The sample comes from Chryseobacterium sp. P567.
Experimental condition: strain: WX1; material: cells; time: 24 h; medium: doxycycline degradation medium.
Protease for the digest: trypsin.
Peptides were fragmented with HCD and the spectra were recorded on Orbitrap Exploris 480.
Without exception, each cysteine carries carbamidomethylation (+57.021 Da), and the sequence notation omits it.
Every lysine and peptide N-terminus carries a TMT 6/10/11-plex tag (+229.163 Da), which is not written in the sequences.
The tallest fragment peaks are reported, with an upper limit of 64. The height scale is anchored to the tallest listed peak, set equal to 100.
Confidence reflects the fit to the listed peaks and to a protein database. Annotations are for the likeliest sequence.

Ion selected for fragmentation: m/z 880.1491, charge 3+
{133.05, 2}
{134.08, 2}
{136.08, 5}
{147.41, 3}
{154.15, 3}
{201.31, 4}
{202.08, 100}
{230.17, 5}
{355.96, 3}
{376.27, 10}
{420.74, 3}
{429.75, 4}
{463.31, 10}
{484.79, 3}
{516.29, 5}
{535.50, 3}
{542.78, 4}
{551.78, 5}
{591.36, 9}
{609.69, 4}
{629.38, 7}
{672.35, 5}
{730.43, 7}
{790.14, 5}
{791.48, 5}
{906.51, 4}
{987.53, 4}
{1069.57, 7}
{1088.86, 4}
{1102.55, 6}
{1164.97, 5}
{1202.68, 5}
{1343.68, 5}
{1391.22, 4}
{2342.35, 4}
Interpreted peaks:
m/z 376.27: y1
m/z 463.31: y2
m/z 591.36: y3
m/z 629.38: b4
m/z 730.43: b5
m/z 1069.57: y7
m/z 1102.55: b8
m/z 791.48: y5
m/z 230.17: whole tag
m/z 1343.68: b11
m/z 136.08: imm(Y)
m/z 516.29: b3
m/z 906.51: y6
m/z 987.53: b7
Proposed sequence: ATNLTQEDLAGILYDSLQSK (99%)
Mass error: -0.5 ppm
Share of listed intensity explained: 34%
Order not fixed by the main ion series: A1-N3, Q6-E7, L9-G11, S16-L17